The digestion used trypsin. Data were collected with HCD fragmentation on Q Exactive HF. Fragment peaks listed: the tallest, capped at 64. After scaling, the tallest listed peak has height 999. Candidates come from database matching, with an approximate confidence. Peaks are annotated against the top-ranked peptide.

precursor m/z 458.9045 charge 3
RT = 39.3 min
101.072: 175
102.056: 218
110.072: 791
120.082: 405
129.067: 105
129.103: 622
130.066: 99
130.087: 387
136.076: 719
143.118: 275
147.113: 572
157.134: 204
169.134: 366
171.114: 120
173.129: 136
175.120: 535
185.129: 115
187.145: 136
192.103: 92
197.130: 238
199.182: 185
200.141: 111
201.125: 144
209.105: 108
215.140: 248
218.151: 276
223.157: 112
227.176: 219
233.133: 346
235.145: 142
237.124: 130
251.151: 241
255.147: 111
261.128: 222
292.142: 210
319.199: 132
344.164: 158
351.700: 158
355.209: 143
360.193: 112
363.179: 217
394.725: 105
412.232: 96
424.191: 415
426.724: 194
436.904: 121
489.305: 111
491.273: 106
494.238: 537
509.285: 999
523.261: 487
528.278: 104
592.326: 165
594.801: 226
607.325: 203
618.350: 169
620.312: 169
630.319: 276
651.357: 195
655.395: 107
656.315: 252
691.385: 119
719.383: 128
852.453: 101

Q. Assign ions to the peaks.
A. 110.07 = imm. H, 129.10 = y1-H2O, 130.09 = y1-NH3, 136.08 = imm. Y, 147.11 = y1, 197.13 = b2-CH4SO, 200.14 = y2-H2O, 201.13 = y2-NH3, 209.11 = HA internal, 218.15 = y2, 233.13 = a2, 255.15 = y5++, 261.13 = b2, 292.14 = PGH internal, 344.16 = PVM[Oxidation] internal, 355.21 = y3, 360.19 = b3-CH4SO, 363.18 = PGHA internal, 394.73 = y8-CH4SO++, 412.23 = y4, 424.19 = b3, 426.72 = y8++, 509.29 = y5, 523.26 = b4, 592.33 = y6-CH4SO, 620.31 = b5, 656.32 = y6, 691.39 = a6, 719.38 = b6

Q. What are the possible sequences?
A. M[Oxidation]LYVPVM[Oxidation]PGHAK
Estimated confidence: high
Alternatives: none found
Probable second peptide in the scan: HLQDLM[Oxidation]EGLTAK (3+), giving 251.15 = b2, 319.20 = y3, 489.31 = y5, 494.24 = b4, 607.33 = b5, 618.35 = y6